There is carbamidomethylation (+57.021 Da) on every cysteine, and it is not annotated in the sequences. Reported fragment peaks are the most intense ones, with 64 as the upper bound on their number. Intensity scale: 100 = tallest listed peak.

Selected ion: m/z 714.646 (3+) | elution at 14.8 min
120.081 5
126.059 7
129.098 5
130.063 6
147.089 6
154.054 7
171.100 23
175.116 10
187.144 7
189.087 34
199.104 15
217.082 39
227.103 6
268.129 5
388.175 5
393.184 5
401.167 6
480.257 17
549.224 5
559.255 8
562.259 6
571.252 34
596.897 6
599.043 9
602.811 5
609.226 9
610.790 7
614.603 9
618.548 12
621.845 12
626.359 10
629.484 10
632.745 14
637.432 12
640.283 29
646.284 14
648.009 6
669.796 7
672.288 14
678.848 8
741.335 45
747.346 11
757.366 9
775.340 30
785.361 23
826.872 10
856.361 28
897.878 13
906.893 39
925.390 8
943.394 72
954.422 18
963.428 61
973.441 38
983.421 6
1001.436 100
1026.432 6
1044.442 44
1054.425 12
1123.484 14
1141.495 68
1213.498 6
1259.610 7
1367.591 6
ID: SELCREPEPTSDTCGFTR
Confidence in the match: 0.99
Elemental formula: C86H136N26O34S2
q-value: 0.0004
Organism: Homo sapiens
Observed mass: 2140.916 Da
Order not shown by the fragments: S1-E2, R5-E6, P7-E8, G15-T17
Fragment annotation:
175.12	y1
480.26	y4
640.28	y5
741.34	y6
856.36	y7
943.39	y8
1044.44	y9
1141.50	y10
571.25	y10^2
1367.59	y12
826.87	y14^2
906.89	y15^2
963.43	y16^2
217.08	b2
775.34	b6
388.18	b6^2
1001.44	b8
925.39	y8-H2O
1026.43	y9-H2O
1123.48	y10-H2O
897.88	y15-H2O^2
954.42	y16-H2O^2
983.42	b8-H2O
189.09	a2
747.35	a6
973.44	a8
227.10	internal EP
401.17	internal PTSD
120.08	F immonium

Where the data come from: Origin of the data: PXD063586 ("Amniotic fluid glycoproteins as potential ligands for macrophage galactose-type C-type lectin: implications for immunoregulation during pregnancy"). Derived from Homo sapiens. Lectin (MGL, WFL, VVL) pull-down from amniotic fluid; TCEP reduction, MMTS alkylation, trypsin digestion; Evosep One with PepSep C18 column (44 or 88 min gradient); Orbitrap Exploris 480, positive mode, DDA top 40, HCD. Recorded for this sample: material: amniotic fluid. The digesting enzyme was trypsin. Source instrument: Orbitrap Exploris 480.